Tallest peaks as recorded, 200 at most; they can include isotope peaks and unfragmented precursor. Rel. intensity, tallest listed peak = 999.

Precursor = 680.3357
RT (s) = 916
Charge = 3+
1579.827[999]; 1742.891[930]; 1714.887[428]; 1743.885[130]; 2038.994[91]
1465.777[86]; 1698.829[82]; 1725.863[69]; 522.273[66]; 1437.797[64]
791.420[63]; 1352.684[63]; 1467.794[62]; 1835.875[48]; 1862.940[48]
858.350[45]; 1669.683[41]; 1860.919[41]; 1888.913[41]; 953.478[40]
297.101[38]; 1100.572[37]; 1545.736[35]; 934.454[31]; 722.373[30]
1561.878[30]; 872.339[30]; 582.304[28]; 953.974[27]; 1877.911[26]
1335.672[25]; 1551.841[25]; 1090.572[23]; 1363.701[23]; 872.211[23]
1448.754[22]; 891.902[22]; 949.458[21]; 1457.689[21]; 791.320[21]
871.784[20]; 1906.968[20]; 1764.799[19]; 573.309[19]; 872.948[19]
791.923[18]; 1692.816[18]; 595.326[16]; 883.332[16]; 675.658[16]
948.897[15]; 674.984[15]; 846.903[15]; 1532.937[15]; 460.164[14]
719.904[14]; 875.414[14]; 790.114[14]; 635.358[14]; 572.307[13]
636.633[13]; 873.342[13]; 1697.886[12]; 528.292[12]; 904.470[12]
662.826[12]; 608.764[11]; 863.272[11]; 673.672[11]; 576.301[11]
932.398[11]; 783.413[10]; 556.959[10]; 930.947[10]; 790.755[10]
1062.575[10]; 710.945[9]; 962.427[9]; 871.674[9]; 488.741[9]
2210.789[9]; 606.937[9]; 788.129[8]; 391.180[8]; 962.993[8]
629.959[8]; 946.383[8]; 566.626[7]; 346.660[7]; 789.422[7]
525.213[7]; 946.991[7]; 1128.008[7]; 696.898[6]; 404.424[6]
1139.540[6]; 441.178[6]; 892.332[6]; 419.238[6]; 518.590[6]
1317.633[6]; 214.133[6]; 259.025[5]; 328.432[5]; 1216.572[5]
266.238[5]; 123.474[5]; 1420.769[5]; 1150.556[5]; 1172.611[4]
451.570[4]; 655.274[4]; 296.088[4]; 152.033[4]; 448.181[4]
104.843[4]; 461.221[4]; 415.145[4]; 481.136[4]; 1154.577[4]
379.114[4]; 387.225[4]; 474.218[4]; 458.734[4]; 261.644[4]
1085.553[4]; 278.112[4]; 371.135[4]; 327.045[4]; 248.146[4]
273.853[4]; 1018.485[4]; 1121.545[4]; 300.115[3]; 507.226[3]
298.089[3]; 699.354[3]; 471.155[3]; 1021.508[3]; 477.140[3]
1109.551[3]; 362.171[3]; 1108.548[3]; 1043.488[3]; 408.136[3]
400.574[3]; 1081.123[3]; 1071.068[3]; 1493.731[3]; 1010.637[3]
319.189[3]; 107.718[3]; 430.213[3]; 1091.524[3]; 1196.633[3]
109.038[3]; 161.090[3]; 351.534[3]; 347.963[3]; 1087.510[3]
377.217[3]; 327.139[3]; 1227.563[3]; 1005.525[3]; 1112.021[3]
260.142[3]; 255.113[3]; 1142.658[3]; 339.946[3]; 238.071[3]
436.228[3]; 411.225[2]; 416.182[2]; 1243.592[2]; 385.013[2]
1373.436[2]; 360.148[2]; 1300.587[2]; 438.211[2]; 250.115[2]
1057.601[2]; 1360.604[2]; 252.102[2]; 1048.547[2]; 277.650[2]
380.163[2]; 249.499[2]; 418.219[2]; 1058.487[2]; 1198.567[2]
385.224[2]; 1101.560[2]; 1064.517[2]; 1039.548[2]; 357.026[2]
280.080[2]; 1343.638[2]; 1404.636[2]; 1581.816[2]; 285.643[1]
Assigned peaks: y2 (297.101) | y3 (460.164) | y11 (1404.636) | b3 (385.224) | b4 (522.273) | b4^2+ (261.644) | b5 (635.358) | b8 (934.454) | b9 (1090.572) | b10^2+ (595.326) | b11 (1352.684) | b12 (1465.777) | b13 (1579.827) | b14 (1742.891) | b15^2+ (953.478) | y7-17 (932.398) | y8-18 (1087.510) | y10-17 (1300.587) | y14-18^2+ (875.414) | y15-17 (1906.968) | b8-18^2+ (458.734) | b10-17 (1172.611) | b11-17 (1335.672) | b12-17 (1448.754) | b14-17 (1725.863) | b15-17 (1888.913) | a9 (1062.575) | a14 (1714.887) | parent (2038.994) | int NY-28 (250.115) | int NY (278.112) | int SPD (300.115) | int RVY (419.238) | b15^2+ M+1 (953.974) | b14 M+1 (1743.885)
Proposed sequence: DRLHISPDRVYINYYD
Reliability: almost certain
Mods: none; Mass error: -2.7 ppm; Intensity explained: 65%; Bond coverage: 11 of 15; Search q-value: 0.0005; Source protein: Macrophage migration inhibitory factor (Mif, P34884); Location: 86-101; Species: Mus musculus; Residues the ladder does not order: D1-L3, S6-D8

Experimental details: Origin (species): Mus musculus. Enzyme: none (no digestion step). For these measurements the instrument was timsTOF Pro.